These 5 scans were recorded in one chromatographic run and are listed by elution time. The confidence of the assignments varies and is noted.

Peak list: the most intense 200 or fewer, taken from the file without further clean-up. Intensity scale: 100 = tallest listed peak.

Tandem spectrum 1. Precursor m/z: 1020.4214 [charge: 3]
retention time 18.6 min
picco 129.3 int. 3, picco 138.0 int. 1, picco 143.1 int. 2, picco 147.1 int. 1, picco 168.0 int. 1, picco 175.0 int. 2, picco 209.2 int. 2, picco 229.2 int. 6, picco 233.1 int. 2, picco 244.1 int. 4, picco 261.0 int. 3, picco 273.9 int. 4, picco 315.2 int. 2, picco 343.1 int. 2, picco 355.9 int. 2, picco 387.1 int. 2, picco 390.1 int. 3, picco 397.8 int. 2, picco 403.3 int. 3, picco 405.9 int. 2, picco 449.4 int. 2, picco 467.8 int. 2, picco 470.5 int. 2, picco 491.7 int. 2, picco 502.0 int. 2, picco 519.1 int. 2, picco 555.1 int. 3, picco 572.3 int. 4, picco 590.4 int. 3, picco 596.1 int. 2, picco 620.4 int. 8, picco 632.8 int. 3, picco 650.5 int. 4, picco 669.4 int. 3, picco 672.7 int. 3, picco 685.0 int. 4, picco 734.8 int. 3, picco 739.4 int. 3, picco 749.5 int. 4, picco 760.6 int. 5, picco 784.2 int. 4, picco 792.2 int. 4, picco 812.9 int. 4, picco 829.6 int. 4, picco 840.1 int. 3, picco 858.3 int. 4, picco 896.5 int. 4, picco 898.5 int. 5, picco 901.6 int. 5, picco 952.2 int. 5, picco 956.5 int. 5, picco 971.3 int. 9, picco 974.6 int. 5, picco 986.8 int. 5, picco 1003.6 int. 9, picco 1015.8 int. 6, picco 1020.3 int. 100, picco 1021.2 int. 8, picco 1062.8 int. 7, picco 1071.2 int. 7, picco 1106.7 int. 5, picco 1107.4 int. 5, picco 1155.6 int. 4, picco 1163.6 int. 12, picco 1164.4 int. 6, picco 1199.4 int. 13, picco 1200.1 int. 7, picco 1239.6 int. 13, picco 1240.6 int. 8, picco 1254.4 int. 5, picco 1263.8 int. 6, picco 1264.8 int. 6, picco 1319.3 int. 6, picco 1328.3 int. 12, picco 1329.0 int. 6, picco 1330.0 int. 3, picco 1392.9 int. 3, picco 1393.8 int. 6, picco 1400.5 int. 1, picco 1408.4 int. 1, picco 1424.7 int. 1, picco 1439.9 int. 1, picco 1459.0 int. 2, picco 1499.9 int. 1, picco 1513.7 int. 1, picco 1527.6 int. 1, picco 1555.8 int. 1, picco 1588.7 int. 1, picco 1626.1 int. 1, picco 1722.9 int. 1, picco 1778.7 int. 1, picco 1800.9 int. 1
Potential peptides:
1. AAMEEEANAEAAEDQEEPEDTACSSSSKK via the M+2 peak | very likely
Peaks accounted for: 143.1 (b2); 147.1 (y1); 273.9 (b3); 403.3 (b4); 449.4 (y4); 620.4 (y12++); 685.0 (y13++); 749.5 (y14++); 898.5 (y9); 971.3 (y18++); 1071.2 (y20++); 1106.7 (y21++); 1163.6 (y22++); 1199.4 (y23++); 1239.6 (y12); 1240.6 (y12 13C); 1263.8 (y24++); 1328.3 (y25++); 1392.9 (y26++)

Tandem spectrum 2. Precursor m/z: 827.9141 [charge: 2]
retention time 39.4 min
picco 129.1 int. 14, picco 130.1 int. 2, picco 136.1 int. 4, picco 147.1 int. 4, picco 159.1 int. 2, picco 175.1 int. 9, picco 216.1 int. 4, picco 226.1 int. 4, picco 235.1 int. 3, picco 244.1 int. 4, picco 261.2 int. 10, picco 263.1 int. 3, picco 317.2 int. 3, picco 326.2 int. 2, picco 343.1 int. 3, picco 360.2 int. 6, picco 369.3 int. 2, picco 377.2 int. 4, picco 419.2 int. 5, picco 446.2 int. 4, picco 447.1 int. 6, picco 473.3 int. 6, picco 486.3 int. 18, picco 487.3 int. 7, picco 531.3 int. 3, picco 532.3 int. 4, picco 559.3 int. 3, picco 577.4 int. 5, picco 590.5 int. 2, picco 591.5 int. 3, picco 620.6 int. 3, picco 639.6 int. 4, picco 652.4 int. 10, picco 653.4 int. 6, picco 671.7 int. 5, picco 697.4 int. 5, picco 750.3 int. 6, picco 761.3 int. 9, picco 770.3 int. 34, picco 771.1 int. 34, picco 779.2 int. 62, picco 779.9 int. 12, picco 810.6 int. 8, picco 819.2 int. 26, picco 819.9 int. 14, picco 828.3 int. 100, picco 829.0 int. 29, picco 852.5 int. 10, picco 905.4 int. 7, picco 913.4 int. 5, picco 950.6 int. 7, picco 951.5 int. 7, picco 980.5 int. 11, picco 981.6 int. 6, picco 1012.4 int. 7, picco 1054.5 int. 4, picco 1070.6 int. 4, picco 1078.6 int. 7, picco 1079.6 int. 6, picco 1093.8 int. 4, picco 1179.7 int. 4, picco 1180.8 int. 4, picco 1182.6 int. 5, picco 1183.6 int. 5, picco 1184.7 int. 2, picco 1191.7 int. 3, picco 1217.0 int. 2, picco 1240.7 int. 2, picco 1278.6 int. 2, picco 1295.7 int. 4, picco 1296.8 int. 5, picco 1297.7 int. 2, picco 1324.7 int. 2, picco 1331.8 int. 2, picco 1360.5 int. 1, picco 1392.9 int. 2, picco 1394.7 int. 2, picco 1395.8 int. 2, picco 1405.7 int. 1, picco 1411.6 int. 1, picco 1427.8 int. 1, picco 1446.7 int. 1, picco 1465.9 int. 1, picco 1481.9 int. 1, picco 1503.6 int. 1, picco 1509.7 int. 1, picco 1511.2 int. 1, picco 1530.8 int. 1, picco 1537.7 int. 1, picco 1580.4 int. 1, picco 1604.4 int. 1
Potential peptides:
1. QSTFIKEAPS[+79.9663]PTLR | very likely
Peaks accounted for: 175.1 (y1); 216.1 (b2); 317.2 (b3); 446.2 (b4-H2O); 447.1 (b4-NH3); 486.3 (y4); 487.3 (y4 13C); 559.3 (b5-H2O); 577.4 (b5); 652.4 (y6-H3PO4); 671.7 (y12-H3PO4++); 750.3 (y6); 779.2 (precursor-H3PO4++); 819.2 (precursor-H2O++); 819.9 (precursor-NH3++); 852.5 (y8-H3PO4); 905.4 (b8); 950.6 (y8); 980.5 (y9-H3PO4); 981.6 (y9-H3PO4 13C); 1078.6 (y9); 1079.6 (y9 13C); 1093.8 (y10-H3PO4); 1191.7 (y10); 1240.7 (y11-H3PO4)

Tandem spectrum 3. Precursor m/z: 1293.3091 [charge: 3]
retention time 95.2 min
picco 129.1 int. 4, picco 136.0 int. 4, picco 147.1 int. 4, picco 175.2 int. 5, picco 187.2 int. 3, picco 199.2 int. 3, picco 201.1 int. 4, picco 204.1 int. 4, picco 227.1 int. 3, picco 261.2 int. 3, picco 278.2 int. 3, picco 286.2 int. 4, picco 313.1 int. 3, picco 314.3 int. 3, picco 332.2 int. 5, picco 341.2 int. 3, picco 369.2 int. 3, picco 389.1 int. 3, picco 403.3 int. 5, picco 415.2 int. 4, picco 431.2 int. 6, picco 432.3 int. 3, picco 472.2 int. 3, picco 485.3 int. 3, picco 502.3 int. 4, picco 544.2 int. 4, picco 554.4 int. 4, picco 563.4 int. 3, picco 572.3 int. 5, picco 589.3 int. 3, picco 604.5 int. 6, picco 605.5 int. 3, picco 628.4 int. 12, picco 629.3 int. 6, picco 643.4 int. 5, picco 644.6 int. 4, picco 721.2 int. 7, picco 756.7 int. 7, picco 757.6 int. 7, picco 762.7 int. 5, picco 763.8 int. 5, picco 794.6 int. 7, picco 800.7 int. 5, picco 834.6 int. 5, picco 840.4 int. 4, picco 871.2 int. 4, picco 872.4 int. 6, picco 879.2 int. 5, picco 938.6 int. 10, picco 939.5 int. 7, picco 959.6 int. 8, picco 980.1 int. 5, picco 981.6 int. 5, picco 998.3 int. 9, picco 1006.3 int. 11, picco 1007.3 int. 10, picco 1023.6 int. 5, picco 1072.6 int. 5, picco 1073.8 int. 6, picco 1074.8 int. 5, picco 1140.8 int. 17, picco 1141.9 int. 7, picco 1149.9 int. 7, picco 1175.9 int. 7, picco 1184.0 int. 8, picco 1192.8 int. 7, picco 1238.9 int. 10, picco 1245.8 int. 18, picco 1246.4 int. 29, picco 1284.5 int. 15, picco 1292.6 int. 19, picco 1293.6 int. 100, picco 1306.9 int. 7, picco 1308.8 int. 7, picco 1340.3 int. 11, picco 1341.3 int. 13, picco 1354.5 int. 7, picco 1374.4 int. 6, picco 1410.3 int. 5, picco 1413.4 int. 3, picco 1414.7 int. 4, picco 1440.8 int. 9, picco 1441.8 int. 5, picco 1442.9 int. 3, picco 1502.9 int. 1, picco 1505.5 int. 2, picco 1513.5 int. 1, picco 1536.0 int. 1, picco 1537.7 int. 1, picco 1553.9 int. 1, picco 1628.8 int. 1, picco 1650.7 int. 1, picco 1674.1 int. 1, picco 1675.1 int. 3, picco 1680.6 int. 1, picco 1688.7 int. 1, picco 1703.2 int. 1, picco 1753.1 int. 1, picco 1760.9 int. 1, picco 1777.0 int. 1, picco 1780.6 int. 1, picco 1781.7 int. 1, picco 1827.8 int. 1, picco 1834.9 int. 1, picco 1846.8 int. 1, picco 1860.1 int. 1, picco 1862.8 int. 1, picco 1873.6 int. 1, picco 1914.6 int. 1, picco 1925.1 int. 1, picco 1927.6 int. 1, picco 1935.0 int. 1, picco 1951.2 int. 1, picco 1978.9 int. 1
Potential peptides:
1. VWELGGCANKEVLDYSTPTTNGTPEAALSEDINLIR via the M+1 peak | likely
Peaks accounted for: 136.0 (Imm-Y); 175.2 (y1); 201.1 (y3++); 286.2 (b2); 415.2 (b3); 572.3 (y10++); 628.4 (y5); 629.3 (y5 13C); 721.2 (y13++); 872.4 (y7); 959.6 (y8); 1006.3 (y19++); 1023.6 (b19-H2O++); 1072.6 (y9); 1410.3 (y26++); 1440.8 (y13); 1441.8 (y13 13C)

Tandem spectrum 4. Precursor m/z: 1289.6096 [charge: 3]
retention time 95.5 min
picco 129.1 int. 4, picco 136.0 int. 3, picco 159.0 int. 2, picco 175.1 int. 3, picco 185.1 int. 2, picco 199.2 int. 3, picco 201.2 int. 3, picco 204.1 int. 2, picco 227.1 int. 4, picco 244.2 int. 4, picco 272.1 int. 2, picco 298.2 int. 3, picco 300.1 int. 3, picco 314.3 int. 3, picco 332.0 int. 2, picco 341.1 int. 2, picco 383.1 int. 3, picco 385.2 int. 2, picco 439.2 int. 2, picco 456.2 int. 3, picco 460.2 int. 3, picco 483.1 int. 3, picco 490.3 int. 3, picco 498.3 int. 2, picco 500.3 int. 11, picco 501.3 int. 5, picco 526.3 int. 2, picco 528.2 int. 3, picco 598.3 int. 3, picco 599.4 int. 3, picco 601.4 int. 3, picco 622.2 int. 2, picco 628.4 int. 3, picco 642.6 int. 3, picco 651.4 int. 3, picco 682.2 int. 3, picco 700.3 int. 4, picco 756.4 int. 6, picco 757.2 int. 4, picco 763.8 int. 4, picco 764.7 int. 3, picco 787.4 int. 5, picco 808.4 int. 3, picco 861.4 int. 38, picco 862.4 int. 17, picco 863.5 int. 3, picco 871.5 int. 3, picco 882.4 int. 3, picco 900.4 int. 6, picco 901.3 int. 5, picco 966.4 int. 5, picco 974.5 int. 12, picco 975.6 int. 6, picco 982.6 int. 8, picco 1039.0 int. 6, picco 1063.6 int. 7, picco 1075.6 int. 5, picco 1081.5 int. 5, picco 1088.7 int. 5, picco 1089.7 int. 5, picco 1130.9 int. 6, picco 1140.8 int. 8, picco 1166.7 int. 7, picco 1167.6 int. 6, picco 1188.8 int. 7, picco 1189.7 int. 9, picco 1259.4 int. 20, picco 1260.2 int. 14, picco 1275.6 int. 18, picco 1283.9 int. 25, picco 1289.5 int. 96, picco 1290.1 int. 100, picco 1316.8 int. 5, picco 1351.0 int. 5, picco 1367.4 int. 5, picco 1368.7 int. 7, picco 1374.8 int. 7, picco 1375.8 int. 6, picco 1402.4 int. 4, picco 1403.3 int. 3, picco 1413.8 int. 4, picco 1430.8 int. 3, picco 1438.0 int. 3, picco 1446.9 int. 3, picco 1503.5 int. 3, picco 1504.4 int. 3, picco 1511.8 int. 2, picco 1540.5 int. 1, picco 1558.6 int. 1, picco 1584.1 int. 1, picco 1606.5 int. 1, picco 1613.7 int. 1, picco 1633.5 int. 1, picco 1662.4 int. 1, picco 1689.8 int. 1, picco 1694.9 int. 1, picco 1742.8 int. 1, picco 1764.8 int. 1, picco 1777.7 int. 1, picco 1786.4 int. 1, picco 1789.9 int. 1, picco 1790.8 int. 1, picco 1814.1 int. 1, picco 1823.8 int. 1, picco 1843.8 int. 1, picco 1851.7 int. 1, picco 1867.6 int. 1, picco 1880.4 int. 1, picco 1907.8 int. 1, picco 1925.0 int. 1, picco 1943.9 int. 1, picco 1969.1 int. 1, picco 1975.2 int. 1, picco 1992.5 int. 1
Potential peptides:
1. TDSTGTHSLYTTYQDYEIMFHVSTLLPYTPNNR via the M+1 peak | near certain
Peaks accounted for: 136.0 (Imm-Y); 175.1 (y1); 199.2 (b2-H2O); 272.1 (y2-NH3); 385.2 (y3-H2O); 500.3 (y4); 601.4 (y5); 682.2 (b7-H2O); 700.3 (b7); 756.4 (y13++); 787.4 (b8); 861.4 (y7); 862.4 (y7 13C); 882.4 (b9-H2O); 900.4 (b9); 974.5 (y8); 975.6 (y8 13C); 982.6 (b17++); 1039.0 (b18++); 1063.6 (b10); 1188.8 (y10); 1275.6 (y11); 1374.8 (y12); 1375.8 (y12 13C); 1402.4 (y23++); 1446.9 (b25++); 1503.5 (b26++); 1511.8 (y13); 1540.5 (y25++); 1584.1 (y26++)

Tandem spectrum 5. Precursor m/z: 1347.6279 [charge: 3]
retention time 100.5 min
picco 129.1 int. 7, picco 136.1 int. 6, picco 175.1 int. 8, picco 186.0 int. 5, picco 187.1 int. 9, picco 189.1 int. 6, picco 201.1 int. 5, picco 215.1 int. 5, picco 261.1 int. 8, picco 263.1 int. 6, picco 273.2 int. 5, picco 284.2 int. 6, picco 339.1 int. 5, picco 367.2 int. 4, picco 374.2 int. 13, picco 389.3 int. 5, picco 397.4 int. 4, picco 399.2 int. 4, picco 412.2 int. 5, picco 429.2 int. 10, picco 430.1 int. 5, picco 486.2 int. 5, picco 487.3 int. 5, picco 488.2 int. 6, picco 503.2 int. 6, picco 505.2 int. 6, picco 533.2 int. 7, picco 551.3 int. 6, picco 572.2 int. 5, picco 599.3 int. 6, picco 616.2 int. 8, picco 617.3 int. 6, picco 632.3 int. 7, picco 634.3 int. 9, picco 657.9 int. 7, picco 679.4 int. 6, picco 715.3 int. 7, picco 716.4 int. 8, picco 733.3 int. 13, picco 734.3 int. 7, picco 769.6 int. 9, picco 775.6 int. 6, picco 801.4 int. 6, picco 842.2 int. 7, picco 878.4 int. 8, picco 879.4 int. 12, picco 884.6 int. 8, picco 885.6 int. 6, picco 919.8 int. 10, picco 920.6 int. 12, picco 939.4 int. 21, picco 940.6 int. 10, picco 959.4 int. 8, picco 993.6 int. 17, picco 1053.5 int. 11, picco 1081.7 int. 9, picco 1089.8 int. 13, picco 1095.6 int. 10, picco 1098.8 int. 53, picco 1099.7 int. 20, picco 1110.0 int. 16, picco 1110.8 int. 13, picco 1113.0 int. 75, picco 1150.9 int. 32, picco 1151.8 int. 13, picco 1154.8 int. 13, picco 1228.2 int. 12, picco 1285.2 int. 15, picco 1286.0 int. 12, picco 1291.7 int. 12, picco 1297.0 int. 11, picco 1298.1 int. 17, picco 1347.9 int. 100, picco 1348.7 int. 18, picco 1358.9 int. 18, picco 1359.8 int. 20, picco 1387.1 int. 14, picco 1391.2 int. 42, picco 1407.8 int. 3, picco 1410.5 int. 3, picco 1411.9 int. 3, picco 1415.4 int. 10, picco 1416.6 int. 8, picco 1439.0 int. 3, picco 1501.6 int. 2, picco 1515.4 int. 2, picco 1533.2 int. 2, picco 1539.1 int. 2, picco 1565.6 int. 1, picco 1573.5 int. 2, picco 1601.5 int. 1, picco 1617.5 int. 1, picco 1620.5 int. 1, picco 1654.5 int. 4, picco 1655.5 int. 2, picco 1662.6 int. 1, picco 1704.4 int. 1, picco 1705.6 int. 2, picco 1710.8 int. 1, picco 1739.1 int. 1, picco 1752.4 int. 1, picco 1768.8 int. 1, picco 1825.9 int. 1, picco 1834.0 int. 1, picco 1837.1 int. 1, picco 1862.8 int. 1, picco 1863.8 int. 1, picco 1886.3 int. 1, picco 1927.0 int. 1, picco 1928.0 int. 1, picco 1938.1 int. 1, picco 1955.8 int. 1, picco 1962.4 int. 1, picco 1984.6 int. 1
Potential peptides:
1. TSGQMEVYDAELFNMQPLFADDAIEREPPLENQNK via the M+1 peak | likely
2. TSGQMEVYDAELFN[+0.9840]MQPLFADDAIEREPPLENQNK | long shot
Peaks accounted for (first sequence): 129.1 (y1-H2O); 136.1 (Imm-Y); 189.1 (b2); 261.1 (y2); 367.2 (b7++); 374.2 (b4); 389.3 (y3); 486.2 (y4-NH3); 488.2 (b5-NH3); 503.2 (y4); 505.2 (b5); 616.2 (b6-H2O); 632.3 (y5); 634.3 (b6); 715.3 (b7-H2O); 716.4 (b7-NH3); 733.3 (b7); 734.3 (b7 13C); 769.6 (y13++ or y20-H2O+++); 775.6 (y20+++); 842.2 (y7); 878.4 (b8-H2O); 879.4 (b8-NH3); 884.6 (y15++); 939.4 (y8); 940.6 (y8 13C); 993.6 (y17++); 1089.8 (y19-H2O++); 1098.8 (y19++); 1228.2 (y21++); 1285.2 (y22++); 1358.9 (y23++); 1415.4 (y24++); 1515.4 (y26++); 1654.5 (y28++)

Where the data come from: The sample derives from Mus musculus. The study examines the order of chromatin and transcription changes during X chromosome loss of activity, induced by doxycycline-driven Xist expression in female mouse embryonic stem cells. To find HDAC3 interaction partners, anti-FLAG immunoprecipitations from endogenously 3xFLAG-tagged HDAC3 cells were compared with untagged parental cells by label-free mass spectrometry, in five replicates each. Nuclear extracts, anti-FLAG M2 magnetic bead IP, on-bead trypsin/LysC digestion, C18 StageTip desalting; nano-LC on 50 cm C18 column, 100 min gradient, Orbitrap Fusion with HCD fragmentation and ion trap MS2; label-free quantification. The sample: strain: TX1072 female embryonic stem cell line or derived clone; material: embryonic stem cell nuclear extract; extract: anti-FLAG immunoprecipitation, on-bead digest. Digested with trypsin. These are HCD spectra acquired on Orbitrap Fusion. MS2 resolution: low (0.5 m/z tolerance).